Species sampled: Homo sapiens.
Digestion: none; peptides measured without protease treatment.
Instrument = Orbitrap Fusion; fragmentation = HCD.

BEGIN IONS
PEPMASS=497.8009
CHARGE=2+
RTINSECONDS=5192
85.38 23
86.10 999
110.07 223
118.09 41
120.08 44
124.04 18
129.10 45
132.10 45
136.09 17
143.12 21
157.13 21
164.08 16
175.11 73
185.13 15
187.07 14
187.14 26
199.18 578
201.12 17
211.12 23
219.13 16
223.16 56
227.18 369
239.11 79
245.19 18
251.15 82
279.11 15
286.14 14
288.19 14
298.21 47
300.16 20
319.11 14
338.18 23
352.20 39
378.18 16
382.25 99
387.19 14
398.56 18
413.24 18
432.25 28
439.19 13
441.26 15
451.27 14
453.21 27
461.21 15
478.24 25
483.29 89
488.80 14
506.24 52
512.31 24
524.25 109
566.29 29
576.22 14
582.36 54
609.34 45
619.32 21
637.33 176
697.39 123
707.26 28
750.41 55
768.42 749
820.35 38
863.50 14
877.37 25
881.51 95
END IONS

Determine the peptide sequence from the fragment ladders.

A precursor at m/z 497.8009 with charge 2+ means a neutral mass of 993.587 Da.

y fragments, read from the C-terminus, starting with one water and one proton (19.018):
y1 132.10: +113.08 = L/I
y2 245.19: +113.09 = L/I
y3 382.25: +137.06 = H
y4 483.29: +101.04 = T
y5 582.36: +99.07 = V
y6 697.39: +115.03 = D
y7 768.42: +71.03 = A
y8 881.51: +113.09 = L/I
Delta (MH+ - last y): 113.08 = L/I

b series from the N-terminal end, starting value H+ (1.007):
b2 227.18: +226.17 = a mass that would fit L/I + L/I
b3 298.21: +71.03 = A
b4 413.24: +115.03 = D
b5 512.31: +99.07 = V
b7 750.41: +238.10 = possibly H + T (order not shown)
b8 863.50: +113.09 = L/I
Subtracting water and the last b ion from MH+: 113.08 = L/I

The matching sequence is LLADVTHLL, which has a calculated mass of 993.586 Da. Caveat: nothing in these steps tells L from I.

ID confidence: 99%
Labelled peaks: 86.10 = imm L/I, 110.07 = imm H, 132.10 = y1, 157.13 = internal LA-CO, 185.13 = internal LA, 187.07 = internal AD, 199.18 = a2, 201.12 = internal VT, 211.12 = internal TH-CO, 223.16 = internal HL-CO, 227.18 = b2, 239.11 = internal TH, 245.19 = y2, 251.15 = internal HL, 286.14 = internal ADV, 298.21 = b3, 300.16 = internal LAD, 338.18 = internal VTH, 352.20 = internal THL, 382.25 = y3, 387.19 = internal ADVT, 413.24 = b4, 432.25 = b8++, 441.26 = y8++, 451.27 = internal VTHL, 453.21 = internal DVTH, 483.29 = y4, 488.80 = precursor-H2O++, 512.31 = b5, 582.36 = y5, 697.39 = y6, 750.41 = b7, 768.42 = y7, 863.50 = b8, 881.51 = y8